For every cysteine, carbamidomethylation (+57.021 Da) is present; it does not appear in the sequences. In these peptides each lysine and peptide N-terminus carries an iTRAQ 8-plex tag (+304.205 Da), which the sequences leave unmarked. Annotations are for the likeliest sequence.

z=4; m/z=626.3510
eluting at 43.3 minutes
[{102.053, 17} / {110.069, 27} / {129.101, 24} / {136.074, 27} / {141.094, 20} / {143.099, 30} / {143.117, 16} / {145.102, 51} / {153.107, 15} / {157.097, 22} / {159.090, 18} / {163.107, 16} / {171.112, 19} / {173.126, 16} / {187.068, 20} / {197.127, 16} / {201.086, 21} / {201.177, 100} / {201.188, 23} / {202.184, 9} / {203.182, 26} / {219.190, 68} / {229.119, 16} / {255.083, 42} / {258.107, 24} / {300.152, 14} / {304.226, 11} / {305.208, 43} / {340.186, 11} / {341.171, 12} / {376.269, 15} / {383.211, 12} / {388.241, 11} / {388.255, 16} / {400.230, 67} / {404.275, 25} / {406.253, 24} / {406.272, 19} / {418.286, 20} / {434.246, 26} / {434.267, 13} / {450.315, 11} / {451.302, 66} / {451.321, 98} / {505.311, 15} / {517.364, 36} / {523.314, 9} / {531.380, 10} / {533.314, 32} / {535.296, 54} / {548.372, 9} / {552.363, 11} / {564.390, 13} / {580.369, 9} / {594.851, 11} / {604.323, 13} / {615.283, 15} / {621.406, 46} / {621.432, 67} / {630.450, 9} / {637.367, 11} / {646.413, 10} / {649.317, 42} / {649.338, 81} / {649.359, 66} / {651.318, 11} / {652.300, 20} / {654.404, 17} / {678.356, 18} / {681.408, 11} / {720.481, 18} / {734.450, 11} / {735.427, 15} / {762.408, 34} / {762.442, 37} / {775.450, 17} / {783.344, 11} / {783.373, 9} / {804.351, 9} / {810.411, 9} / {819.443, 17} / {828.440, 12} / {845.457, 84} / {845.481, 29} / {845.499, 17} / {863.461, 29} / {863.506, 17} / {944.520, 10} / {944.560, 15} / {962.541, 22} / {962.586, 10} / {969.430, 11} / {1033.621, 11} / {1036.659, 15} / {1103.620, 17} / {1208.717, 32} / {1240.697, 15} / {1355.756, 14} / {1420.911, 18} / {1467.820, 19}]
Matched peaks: y1 at 451.321; y2 at 564.390; y3 at 621.432; y4 at 720.481; b1 at 406.253; b2 at 535.296; b3 at 649.338; b4 at 762.442; b5 at 863.461; b6 at 962.541; y12-NH3^2 at 762.408; b5-H2O at 845.457; b6-H2O at 944.520; AEG internal at 258.107; VAE internal at 300.152; imm E at 102.053; cleaved tag at 305.208
Putative peptide: TENLTVAEGVESTFVGLK
Confidence: confident
PTMs: only the fixed ones; Chemical formula: C97[13C]14H184N26[15N]2O36; Mass error: -3.6 ppm; Bonds covered: 10 of 17; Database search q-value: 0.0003; From protein: Eukaryotic translation initiation factor 2 subunit beta (Ahy_A01g004229, A0A445EVB2); Organism: Arachis hypogaea; Precursor neutral mass: 2501.375 Da

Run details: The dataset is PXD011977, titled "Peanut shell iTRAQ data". The biological source of the sample is Arachis hypogaea. Recorded for this sample: run type: fraction series; material: shell; extract: high-pH reversed-phase peptide fraction; itraq channels: mixed treatment conditions. Digestion: trypsin. Measurements were performed with TripleTOF 5600 as the instrument.